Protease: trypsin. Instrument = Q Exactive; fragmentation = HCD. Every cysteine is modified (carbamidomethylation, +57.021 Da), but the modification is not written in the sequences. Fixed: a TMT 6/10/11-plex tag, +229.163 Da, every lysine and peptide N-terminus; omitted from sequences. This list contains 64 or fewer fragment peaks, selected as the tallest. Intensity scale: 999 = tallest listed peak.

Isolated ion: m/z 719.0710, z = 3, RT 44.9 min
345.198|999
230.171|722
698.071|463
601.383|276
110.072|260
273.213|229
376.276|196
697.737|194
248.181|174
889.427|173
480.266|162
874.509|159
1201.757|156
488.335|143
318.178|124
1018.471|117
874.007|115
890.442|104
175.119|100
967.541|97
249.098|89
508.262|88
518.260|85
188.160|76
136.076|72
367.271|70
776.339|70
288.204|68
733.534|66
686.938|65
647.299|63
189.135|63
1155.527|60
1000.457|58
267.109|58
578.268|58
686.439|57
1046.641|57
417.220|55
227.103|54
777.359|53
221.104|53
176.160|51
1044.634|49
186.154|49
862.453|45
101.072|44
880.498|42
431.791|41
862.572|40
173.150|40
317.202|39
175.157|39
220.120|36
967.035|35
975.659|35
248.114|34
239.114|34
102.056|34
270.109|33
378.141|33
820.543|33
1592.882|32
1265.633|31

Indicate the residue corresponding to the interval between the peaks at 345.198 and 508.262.
Observed difference: 163.064. Matching residue: tyrosine (Y). Residue mass: 163.063.

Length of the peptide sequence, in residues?
It contains 12 residues.

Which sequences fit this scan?
N(deam)YM(ox)EGLPELEKK
Confidence: 99%

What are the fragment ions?
345.198: b1; 230.171: tag ion; 698.071: prec-CH4SO(3+)+i; 601.383: y6(2+); 376.276: y1; 697.737: prec-CH4SO(3+); 480.266: a2; 1201.757: y6; 488.335: y4(2+); 890.442: b6-CH4SO; 508.262: b2; 136.076: immonium Y; 367.271: y2(2+); 733.534: y2; 686.938: y8(2+)+i; 686.439: y8(2+); 777.359: b5-CH4SO; 431.791: y3(2+); 862.572: y3; 317.202: a1; 975.659: y4; 102.056: immonium E

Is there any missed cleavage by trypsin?
1, namely after K11.

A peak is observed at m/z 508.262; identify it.
m/z 508.262 is identified as b2, representing the first 2 residues (NY), charge 1+.

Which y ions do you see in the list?
y1, y2, y3, y4, y6 and y8.